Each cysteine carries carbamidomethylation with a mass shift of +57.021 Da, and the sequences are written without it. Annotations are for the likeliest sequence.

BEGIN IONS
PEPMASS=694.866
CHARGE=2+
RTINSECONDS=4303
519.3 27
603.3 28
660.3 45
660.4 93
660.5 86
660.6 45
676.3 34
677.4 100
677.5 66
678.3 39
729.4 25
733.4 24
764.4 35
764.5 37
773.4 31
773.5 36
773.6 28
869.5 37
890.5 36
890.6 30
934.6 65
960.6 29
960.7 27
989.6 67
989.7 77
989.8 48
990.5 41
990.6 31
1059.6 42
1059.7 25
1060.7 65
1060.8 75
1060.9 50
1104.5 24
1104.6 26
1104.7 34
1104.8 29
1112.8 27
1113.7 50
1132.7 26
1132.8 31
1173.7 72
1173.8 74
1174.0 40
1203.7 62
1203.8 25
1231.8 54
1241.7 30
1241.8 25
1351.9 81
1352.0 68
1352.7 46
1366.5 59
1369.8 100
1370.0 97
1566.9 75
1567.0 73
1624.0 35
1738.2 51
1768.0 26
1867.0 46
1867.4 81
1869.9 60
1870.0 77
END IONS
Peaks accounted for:
m/z 603.3: y5
m/z 660.4: y6
m/z 773.5: y7
m/z 989.7: y9
m/z 1060.8: y10
m/z 1173.8: y11
m/z 729.4: b8
m/z 1113.7: b12
Sequence: SGAIASELGLDVEK
Confidence: probable, 85%
Also possible: other (outside chance, 15%)
PTMs: none | Chemical formula: C59H101N15O23 | Monoisotopic mass: 1387.7195 Da | Matched intensity: 15% | Bond coverage: 7 of 13 | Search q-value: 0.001 | Order not fixed by the main ion series: S1-A3, S6-E7, L10-V12, E13-K14

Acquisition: Species listed for the study: Mycoplasmoides genitalium G37 and Mycoplasma mycoides subsp. capri str. GM12. The sample: strain: JCVI-Syn3A; material: membrane-enriched cell fraction; genotype: synthetic minimal genome; medium: SP4 medium with 3 mg/mL maltose; time: stationary phase; extract: trypsin/Lys-C digest, C18 cleanup. For digestion, trypsin was used. The instrument was LTQ Orbitrap Velos Pro. Fragment masses are of low resolution, good to about 0.5 m/z.